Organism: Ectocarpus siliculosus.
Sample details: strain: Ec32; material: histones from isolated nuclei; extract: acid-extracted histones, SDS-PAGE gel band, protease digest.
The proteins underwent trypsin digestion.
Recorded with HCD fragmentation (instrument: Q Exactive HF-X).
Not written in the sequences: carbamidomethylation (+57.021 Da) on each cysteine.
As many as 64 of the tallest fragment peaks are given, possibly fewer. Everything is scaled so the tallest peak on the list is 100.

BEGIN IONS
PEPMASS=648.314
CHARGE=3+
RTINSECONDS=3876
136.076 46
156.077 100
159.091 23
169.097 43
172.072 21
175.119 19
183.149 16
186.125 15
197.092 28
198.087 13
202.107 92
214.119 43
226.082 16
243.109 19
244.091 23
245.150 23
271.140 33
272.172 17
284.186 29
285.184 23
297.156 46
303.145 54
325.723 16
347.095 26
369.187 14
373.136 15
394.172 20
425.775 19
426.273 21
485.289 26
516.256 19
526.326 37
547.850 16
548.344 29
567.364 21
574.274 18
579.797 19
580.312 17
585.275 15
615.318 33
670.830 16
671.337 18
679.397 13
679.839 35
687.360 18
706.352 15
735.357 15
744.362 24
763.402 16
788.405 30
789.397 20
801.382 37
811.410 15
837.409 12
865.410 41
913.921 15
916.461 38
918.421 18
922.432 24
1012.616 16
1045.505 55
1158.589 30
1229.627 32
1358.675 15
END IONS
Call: VNGANEEALEQTLRDFH
Estimated confidence: very high
Mods: none; Molecular formula: C82H127N25O30; Explained intensity: 52%; Backbone bonds with an ion: 15 of 16; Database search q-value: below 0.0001; Protein's organism: Ectocarpus siliculosus; Measured neutral mass: 1941.920 Da
Ion assignments: 156.077 (y1), 172.072 (NG internal), 186.125 (a2), 197.092 (b2-NH3), 214.119 (b2), 226.082 (NE-H2O internal), 243.109 (NGA internal), 244.091 (NE internal), 271.140 (b3), 303.145 (y2), 373.136 (NEE internal), 574.274 (y4), 579.797 (y9²⁺), 615.318 (y10²⁺), 670.830 (y11-H2O²⁺), 671.337 (y11-H2O²⁺ M+1), 679.839 (y11²⁺), 687.360 (y5), 735.357 (y12-H2O²⁺), 744.362 (y12²⁺), 788.405 (y6), 801.382 (y13²⁺), 865.410 (y15²⁺), 913.921 (y16-NH3²⁺), 916.461 (y7), 922.432 (y16²⁺), 1045.505 (y8), 1158.589 (y9), 1229.627 (y10), 1358.675 (y11)